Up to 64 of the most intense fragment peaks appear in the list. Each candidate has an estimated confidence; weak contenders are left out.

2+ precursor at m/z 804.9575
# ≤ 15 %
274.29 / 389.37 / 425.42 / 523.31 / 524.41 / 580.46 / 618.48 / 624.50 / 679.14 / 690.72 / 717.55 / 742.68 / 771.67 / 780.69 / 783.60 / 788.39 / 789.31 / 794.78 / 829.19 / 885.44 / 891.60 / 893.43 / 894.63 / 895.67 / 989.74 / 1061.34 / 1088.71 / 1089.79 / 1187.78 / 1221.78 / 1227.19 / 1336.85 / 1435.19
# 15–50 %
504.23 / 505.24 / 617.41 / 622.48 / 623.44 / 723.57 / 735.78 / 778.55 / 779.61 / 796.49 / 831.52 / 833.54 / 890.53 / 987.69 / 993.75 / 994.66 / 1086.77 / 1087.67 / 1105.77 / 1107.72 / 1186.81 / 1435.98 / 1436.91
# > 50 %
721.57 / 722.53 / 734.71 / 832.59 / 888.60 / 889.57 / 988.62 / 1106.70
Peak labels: {"274.29": "y2 +VR", "389.37": "y3 +D", "504.23": "y4 +D", "617.41": "y5 +L", "831.52": "y7 +DV", "888.60": "y8 +G", "987.69": "y9 +V", "1086.77": "y10 +V", "523.31": "b6", "622.48": "b7 +V", "721.57": "b8 +V", "778.55": "b9 +G", "1105.77": "b12 +DVL", "1087.67": "b12-H2O", "1088.71": "b12-H2O M+1"}
Match: AAPIAVVVGDVLDDVR - 90%
Mods: none
Theoretical neutral mass: 1607.8883 Da
Mass error: +7.6 ppm
Cleavages seen: 8 of 15
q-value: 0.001
Organism: Leishmania infantum
Neutral mass: 1607.900 Da
Residues whose order the peaks leave open: A1-V6, D10-V11, V15-R16

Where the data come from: Sample from Leishmania infantum. Sample conditions: material: promastigote cells; genotype: 3xmyc-mCherry::CUL1 tagged; treatment: anti-myc pull-down, bait CUL1; extract: anti-myc immunoprecipitate, on-bead tryptic digest. For digestion, trypsin was used. MS2 spectra: CID, acquired on LTQ Orbitrap Velos. Fragments were measured at unit resolution, so match them within 0.5 m/z.